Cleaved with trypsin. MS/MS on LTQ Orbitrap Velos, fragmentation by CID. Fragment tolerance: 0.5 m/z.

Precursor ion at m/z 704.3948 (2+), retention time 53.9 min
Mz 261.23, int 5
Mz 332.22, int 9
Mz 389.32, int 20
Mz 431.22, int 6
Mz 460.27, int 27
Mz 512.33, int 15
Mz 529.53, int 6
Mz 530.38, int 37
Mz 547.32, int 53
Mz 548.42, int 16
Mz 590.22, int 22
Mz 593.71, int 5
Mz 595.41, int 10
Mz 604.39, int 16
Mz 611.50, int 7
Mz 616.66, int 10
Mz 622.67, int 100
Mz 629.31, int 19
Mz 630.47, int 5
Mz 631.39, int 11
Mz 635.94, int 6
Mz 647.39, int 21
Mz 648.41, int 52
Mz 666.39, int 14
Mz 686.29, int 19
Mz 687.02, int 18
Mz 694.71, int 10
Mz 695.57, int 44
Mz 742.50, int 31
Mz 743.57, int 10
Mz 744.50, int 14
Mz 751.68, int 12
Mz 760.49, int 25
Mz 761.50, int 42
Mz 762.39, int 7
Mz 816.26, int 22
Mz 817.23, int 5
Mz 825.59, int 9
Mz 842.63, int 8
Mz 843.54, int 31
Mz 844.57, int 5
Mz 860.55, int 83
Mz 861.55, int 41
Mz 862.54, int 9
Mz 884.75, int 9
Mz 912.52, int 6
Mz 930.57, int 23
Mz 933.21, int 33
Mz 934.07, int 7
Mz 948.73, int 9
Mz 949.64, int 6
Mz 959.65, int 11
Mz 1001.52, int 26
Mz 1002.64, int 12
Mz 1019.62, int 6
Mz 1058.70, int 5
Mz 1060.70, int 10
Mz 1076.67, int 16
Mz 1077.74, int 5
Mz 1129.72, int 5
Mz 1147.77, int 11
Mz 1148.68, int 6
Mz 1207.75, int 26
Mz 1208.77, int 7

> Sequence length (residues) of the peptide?
Its length is 14 residues.

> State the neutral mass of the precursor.
That works out to 1406.775 Da: (m/z − 1.00728) × 2.

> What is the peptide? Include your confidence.
TVFTVVLTSAGANK (confidence 99%)

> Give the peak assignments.
261.23 y2 | 332.22 y3 | 389.32 y4 | 460.27 y5 | 547.32 y6 | 648.41 y7 | 761.50 y8 | 860.55 y9 | 959.65 y10 | 1060.70 y11 | 1207.75 y12 | 604.39 y12²⁺ | 548.42 b5 | 647.39 b6 | 760.49 b7 | 948.73 b9 | 1019.62 b10 | 1076.67 b11 | 1147.77 b12 | 631.39 y7-NH3 | 744.50 y8-NH3 | 595.41 y12-H2O²⁺ | 431.22 b4-H2O | 530.38 b5-H2O | 742.50 b7-H2O | 930.57 b9-H2O | 1058.70 b11-H2O | 1129.72 b12-H2O | 843.54 b8-H2O or y9-NH3 | 695.57 precursor-H2O²⁺ | 743.57 b7-H2O isotope | 762.39 y8 isotope | 949.64 b9 isotope | 1077.74 b11 isotope | 1148.68 b12 isotope | 1208.77 y12 isotope

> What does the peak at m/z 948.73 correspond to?
Ion: b9. m/z: 948.73. Corresponds to the first 9 residues (TVFTVVLTS), charge 1+.

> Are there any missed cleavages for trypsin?
No.